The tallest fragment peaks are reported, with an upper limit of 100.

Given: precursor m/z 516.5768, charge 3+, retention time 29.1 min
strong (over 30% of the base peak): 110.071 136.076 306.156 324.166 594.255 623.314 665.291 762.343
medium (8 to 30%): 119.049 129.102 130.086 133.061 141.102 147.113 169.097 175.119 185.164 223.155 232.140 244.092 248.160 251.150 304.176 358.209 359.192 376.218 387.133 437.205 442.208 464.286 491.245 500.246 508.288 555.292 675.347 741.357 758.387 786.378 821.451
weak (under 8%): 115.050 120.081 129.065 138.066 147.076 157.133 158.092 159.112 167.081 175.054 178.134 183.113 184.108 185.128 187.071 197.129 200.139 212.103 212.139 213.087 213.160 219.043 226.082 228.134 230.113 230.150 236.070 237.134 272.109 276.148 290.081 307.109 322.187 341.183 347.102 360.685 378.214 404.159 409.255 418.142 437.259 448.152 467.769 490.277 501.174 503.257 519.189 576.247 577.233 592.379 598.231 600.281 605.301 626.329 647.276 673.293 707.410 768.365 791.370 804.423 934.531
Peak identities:
y1 +K	147.11
y2 +T	248.16
y3 +Q	376.22
y4 +D	491.25
y5 +C	594.26
y6 +A	665.29
y7 +P	762.34
b3 +SVH	324.17
b5 +LA	508.29
b6 +D	623.31
b7 +Y	786.38
y1-H2O	129.10
y1-NH3	130.09
y2-H2O	230.15
y3-H2O	358.21
y3-NH3	359.19
y5-H2O	576.25
y5-NH3	577.23
y6-H2O	647.28
b2-H2O	169.10
b3-H2O	306.16
b5-H2O	490.28
b6-H2O	605.30
b7-H2O	768.37
a2	159.11
a7	758.39
internal-LA-CO	157.13
internal-AC	175.05
internal-LA	185.13
internal-AD	187.07
internal-QT-H2O	212.10
internal-CD	219.04
internal-HL-CO	223.16
internal-QT	230.11
internal-VH	237.13
internal-DQ	244.09
internal-HL	251.15
internal-ACD	290.08
internal-HLA	322.19
internal-CDQ	347.10
internal-PACD	387.13
internal-ACDQ	418.14
internal-CDQT	448.15
imm(H)	110.07
imm(Y)	136.08
Shortlist:
* SVHLADYPACDQTK (confidence 99%)
Modified residues: none
Formula: C66H102N18O23S
Monoisotopic mass: 1546.7086 Da
Share of listed intensity explained: 68%
Organism: Priestia megaterium
Residues the ladder does not order: S1-H3, L4-A5
Likely interfering peptide: VLNDKFGLK, 2+, precursor 517.31. Ions: b2 213.16, y4 464.29, y5 592.38, y6 707.41, y7 821.45, y8 934.53

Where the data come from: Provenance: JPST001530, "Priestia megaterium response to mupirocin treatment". Biological source: Priestia megaterium NBRC 15308 = ATCC 14581. Sample conditions: strain: NBRC 15308 (ATCC 14581). The digest was prepared with trypsin. Run on Q Exactive.